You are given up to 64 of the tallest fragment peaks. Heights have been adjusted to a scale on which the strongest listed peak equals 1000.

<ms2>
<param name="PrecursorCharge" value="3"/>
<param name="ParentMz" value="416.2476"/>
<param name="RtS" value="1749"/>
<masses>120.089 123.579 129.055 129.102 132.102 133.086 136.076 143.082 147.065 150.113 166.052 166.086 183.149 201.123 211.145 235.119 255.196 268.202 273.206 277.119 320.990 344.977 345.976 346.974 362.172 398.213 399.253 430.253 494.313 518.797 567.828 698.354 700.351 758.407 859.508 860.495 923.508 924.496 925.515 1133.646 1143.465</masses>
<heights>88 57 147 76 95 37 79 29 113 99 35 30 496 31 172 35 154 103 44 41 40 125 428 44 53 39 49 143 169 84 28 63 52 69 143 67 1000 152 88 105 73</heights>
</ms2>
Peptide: LPIPKKM[Oxidation]KEF
Conf.: high, 99%
Other candidates: none
Elemental formula: C59H99N13O14S | Calculated mass: 1245.7155 Da | Precursor error: +4.4 ppm | Explained intensity: 43% | Protein match: WD repeat and SOCS box-containing protein 2 (WSB2, Q9NYS7) | Protein's organism: Homo sapiens
Fragment assignments:
166.086	y1
183.149	a2
211.145	b2
277.119	y2-H2O
518.797	y8²⁺
698.354	y5
859.508	y7-CH4SO
923.508	y7
1133.646	y9

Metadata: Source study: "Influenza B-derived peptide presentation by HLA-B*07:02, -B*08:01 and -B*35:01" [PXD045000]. This sample is of Homo sapiens origin. Conditions of this sample: strain: C1R.B*35:01; material: B-lymphoblastoid cells; genotype: transfected with HLA-B*35:01; treatment: uninfected; extract: HLA class I peptides immunopurified with W6/32 antibody; fraction: pool 9. Protease digestion: not performed. The instrument used was Q Exactive.